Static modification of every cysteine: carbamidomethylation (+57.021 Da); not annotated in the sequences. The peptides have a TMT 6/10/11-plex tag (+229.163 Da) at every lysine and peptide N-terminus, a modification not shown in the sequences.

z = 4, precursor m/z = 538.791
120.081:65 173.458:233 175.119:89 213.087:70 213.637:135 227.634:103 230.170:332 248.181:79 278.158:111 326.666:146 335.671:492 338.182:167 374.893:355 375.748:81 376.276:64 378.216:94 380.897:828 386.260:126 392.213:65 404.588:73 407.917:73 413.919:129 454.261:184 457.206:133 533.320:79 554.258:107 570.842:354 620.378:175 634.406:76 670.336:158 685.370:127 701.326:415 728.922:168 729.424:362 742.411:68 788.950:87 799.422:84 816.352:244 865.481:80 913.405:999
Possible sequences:
1. SHTDIKVPDFSEYR [0.99]
Chemical formula: C91[13C]8H152N22[15N]2O29
Matched intensity: 71%
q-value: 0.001
Cleavage: one end was not made by the enzyme
Fragment matches: Imm-F (120.081) | y_1 (175.119) | PD internal (213.087) | b_2 2+ (227.634) | whole tag (230.170) | b_3 2+ (278.158) | b_4-H2O 2+ (326.666) | b_4 2+ (335.671) | y_2 (338.182) | b_6 3+ (380.897) | b_5 2+ (392.213) | b_7 3+ (413.919) | b_2 (454.261) | y_7 2+ (457.206) | y_4 (554.258) | b_6 2+ (570.842) | b_7 2+ (620.378) | b_4 (670.336) | y_9 2+ (685.370) | y_5 (701.326) | y_11 2+ (799.422) | y_6 (816.352) | y_7 (913.405)

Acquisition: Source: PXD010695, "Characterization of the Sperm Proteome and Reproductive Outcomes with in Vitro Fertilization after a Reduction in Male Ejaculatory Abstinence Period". Species sampled: Homo sapiens. The sample: material: sperm from semen; clinical group: normal. Proteins were subjected to digestion with trypsin. Data were collected with HCD fragmentation on Orbitrap Fusion.